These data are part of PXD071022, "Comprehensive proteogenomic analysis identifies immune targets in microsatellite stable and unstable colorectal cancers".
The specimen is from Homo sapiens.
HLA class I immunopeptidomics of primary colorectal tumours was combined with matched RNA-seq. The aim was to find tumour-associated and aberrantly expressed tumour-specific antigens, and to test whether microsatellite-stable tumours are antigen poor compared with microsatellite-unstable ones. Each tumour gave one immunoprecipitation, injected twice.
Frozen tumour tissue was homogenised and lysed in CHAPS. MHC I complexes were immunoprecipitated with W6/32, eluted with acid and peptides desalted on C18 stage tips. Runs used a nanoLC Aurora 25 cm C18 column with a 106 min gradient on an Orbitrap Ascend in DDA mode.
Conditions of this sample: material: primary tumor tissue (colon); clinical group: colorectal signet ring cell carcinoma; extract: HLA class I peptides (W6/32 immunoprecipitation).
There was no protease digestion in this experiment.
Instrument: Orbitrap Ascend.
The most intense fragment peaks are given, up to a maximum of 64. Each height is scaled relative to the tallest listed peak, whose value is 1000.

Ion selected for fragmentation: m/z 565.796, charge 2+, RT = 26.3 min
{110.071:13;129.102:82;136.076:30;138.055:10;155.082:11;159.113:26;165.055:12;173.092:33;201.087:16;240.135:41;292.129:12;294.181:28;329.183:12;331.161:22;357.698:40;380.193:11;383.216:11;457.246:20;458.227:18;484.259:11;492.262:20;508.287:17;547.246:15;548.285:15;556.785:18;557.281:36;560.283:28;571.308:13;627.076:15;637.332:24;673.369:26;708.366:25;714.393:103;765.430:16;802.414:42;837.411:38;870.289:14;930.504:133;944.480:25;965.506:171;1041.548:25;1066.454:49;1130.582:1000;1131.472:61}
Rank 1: AEKELHEKF
Probability: 99%
Other contenders: n/a
Modifications: none
Molecular formula: C51H79N13O16
Calculated monoisotopic mass: 1129.5768 Da
Intensity explained: 71%
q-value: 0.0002
Residues whose order the peaks leave open: A1-E2
Annotation: 110.071 = imm. H, 173.092 = a2+, 201.087 = b2+, 294.181 = y2+, 329.183 = b3+, 380.193 = internal ELH, 457.246 = y7-NH3++, 458.227 = b4+, 508.287 = internal KELH, 556.785 = precursor-H2O++, 557.281 = precursor-NH3++, 560.283 = y4+, 571.308 = b5+, 673.369 = y5+, 708.366 = b6+, 802.414 = y6+, 837.411 = b7+, 930.504 = y7+, 965.506 = b8+, 1130.582 = precursor+